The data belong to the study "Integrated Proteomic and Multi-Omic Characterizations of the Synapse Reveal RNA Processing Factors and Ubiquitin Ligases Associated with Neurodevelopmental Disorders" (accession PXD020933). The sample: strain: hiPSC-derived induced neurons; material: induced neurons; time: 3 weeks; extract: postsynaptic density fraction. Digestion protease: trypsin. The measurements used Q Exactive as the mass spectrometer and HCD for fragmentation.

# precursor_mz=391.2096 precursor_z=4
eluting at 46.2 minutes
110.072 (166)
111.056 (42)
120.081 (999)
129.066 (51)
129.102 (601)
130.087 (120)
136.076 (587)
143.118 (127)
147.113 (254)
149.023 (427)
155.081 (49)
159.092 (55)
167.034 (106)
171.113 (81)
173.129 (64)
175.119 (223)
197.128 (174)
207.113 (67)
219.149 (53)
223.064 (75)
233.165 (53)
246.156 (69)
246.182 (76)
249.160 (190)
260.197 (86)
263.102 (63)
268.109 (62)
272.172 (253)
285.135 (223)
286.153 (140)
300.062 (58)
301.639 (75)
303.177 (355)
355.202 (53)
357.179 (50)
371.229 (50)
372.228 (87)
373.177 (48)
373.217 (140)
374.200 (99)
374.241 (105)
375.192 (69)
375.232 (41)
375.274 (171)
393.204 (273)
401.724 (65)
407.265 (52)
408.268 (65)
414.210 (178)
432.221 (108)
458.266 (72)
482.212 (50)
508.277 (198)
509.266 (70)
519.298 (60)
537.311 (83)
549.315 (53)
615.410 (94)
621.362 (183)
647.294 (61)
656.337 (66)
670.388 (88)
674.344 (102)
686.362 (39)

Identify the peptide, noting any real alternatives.
  FHTNFLKEIEQR [0.99]

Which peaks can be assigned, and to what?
{"175.119": "y(1)", "303.177": "y(2)", "432.221": "y(3)", "674.344": "y(5)", "401.724": "y(6)^2+", "458.266": "y(7)^2+", "285.135": "b(2)", "647.294": "b(5)", "509.266": "b(8)^2+", "286.153": "y(2)-17", "414.210": "y(3)-18", "656.337": "y(5)-18", "482.212": "b(4)-18", "371.229": "LKE internal", "110.072": "imm H", "120.081": "imm F"}

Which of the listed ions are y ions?
y1, y2, y3, y5, y6 and y7.